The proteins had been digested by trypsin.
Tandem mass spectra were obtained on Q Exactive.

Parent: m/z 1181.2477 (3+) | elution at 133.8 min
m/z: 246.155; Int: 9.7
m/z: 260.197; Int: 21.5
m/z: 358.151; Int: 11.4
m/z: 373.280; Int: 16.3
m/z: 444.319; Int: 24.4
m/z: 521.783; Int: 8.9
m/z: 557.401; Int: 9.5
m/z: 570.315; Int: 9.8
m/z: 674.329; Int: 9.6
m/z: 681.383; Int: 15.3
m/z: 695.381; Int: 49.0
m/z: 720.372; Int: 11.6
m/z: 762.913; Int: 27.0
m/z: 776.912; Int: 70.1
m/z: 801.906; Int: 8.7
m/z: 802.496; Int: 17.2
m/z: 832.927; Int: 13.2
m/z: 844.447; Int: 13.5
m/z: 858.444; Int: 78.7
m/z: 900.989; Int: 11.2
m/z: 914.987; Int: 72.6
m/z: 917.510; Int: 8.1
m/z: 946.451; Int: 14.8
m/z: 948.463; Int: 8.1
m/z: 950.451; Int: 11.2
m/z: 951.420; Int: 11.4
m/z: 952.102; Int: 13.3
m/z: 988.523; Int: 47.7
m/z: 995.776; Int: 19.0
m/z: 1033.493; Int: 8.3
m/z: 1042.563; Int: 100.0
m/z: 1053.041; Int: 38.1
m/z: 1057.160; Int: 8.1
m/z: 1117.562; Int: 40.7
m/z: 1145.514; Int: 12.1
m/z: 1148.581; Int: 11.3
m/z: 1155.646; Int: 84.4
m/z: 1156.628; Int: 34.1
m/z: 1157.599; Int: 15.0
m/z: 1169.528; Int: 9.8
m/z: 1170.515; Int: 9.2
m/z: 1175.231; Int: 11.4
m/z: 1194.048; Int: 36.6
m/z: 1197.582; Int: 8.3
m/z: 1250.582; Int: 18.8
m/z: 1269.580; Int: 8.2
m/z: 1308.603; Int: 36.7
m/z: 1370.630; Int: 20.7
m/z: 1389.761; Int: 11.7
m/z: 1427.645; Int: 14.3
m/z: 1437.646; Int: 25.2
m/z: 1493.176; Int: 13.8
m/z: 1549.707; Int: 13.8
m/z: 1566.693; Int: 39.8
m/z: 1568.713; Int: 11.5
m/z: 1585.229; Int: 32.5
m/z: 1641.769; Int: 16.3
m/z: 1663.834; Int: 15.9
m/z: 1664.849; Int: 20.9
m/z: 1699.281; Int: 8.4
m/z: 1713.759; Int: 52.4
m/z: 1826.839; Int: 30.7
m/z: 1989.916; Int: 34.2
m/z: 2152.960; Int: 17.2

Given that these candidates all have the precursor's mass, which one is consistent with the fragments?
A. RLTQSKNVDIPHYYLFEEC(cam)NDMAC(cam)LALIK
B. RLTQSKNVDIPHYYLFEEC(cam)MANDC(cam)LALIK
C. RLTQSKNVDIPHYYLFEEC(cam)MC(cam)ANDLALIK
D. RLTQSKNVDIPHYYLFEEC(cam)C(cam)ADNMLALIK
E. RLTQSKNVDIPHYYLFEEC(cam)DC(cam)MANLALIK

The answer is RLTQSKNVDIPHYYLFEEC(cam)C(cam)ADNMLALIK, option D. How many b and y ions match? 31 for A, 31 for B, 31 for C, 34 for D and 31 for E.

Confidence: 0.99
Ions assigned:
y2	260.197
y3	373.280
y4	444.319
b9^2+	521.783
y5	557.401
int PHYYL	674.329
b12^2+	695.381
b13^2+	776.912
b14^2+	858.444
b15^2+	914.987
y8	917.510
b16^2+	988.523
b9	1042.563
b17^2+	1053.041
b18^2+	1117.562
y18^2+	1145.514
y10	1148.581
b10	1155.646
precursor-H2O^3+	1175.231
y19^2+	1194.048
b19^2+	1197.582
y20^2+	1250.582
y11	1308.603
b22^2+	1370.630
b12	1389.761
b23^2+	1427.645
y12	1437.646
b24^2+	1493.176
b25^2+	1549.707
y13	1566.693
b26^2+	1585.229
b27^2+	1641.769
y14	1713.759
y15	1826.839
y16	1989.916
y17	2152.960